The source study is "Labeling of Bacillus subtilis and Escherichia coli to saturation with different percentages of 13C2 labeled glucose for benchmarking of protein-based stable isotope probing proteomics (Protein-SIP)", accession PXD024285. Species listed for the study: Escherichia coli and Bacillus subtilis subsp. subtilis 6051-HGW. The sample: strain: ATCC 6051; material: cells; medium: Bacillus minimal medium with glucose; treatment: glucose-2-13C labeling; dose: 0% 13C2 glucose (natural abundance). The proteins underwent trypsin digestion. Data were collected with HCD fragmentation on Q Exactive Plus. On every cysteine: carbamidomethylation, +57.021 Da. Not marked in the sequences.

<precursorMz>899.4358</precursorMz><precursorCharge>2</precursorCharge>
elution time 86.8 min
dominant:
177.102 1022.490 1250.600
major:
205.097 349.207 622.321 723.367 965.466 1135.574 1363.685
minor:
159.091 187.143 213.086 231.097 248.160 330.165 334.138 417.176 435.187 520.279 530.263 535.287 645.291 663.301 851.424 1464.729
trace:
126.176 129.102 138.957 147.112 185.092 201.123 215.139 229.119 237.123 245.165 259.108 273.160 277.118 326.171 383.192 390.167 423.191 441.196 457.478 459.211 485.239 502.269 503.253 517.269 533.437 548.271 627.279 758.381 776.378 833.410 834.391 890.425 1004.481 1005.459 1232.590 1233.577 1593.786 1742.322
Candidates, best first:
* GFETLDLGNQTSWTTK, probability 99%
PTMs: none; Molecular formula: C79H120N20O28; Calculated mass: 1796.8581 Da; Explained intensity: 92%; Bond coverage: 14 of 15; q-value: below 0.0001; Protein match: tRNA nuclease WapA (wapA, Q07833); Protein's organism: Bacillus subtilis
Peak labels: 129.102 = y1-H2O, 147.112 = y1, 159.091 = W immonium, 177.102 = a2, 187.143 = int(TL-CO), 201.123 = int(LD-CO), 205.097 = b2, 213.086 = int(ET-H2O), 215.139 = int(TL), 229.119 = int(LD), 231.097 = int(ET), 248.160 = y2, 259.108 = int(FE-H2O), 277.118 = int(FE), 330.165 = int(TLD), 334.138 = b3, 349.207 = y3, 417.176 = b4-H2O, 435.187 = b4, 459.211 = int(ETLD), 520.279 = a5, 530.263 = b5-H2O, 535.287 = y4, 548.271 = b5, 622.321 = y5, 645.291 = b6-H2O, 663.301 = b6, 723.367 = y6, 776.378 = b7, 833.410 = b8, 834.391 = y7-NH3, 851.424 = y7, 890.425 = p-H2O++, 965.466 = y8, 1004.481 = y9-H2O, 1005.459 = y9-NH3, 1022.490 = y9, 1135.574 = y10, 1232.590 = y11-H2O, 1233.577 = y11-NH3, 1250.600 = y11, 1363.685 = y12, 1464.729 = y13, 1593.786 = y14